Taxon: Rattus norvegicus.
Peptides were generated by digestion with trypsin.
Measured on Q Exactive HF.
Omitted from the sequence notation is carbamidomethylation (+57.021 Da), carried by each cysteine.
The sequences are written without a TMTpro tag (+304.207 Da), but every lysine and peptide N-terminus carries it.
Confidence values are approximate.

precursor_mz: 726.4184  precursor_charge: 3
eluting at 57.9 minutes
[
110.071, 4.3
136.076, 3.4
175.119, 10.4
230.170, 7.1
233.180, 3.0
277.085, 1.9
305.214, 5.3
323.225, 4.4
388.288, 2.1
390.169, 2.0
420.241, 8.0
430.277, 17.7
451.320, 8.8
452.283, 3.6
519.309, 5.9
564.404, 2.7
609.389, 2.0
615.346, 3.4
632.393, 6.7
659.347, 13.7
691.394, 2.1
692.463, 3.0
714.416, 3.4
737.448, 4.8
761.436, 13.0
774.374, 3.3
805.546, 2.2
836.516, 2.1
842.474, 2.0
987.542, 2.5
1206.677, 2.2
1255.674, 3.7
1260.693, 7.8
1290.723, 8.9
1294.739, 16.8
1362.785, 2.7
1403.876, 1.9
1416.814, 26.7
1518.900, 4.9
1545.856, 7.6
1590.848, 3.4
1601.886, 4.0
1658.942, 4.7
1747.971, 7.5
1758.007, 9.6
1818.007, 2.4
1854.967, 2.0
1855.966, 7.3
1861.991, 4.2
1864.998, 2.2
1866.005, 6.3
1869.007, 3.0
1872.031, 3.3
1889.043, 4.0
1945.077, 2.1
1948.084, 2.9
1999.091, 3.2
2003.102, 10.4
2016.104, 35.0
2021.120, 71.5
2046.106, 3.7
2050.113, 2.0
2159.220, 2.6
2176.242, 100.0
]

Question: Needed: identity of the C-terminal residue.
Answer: Arginine (R)

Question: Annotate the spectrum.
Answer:
| m/z | ion |
|---|---|
| 175.12 | y1 +R |
| 430.28 | y4 +AAI |
| 659.35 | y6 +ND |
| 774.37 | y7 +D |
| 1206.68 | y8 +K |
| 1416.81 | y10 +PI |
| 1545.86 | y11 +E |
| 1658.94 | y12 +I |
| 1758.01 | y13 +V |
| 420.24 | b1 +D |
| 519.31 | b2 +V |
| 632.39 | b3 +I |
| 761.44 | b4 +E |
| 1403.88 | b7 +PIK |
| 1518.90 | b8 +D |
| 1747.97 | b10 +ND |
| 1872.03 | b12-H2O |
| 987.54 | internal-PIKDND |
| 305.21 | intact tag |

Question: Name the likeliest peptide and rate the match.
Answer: DVIEPIKDNDAAIR
Chance of being right: 0.99

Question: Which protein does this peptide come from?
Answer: Methylenetetrahydrofolate reductase (Mthfr, A6IU41), residues 322 to 335 (not unique: other genes encoding it, 1).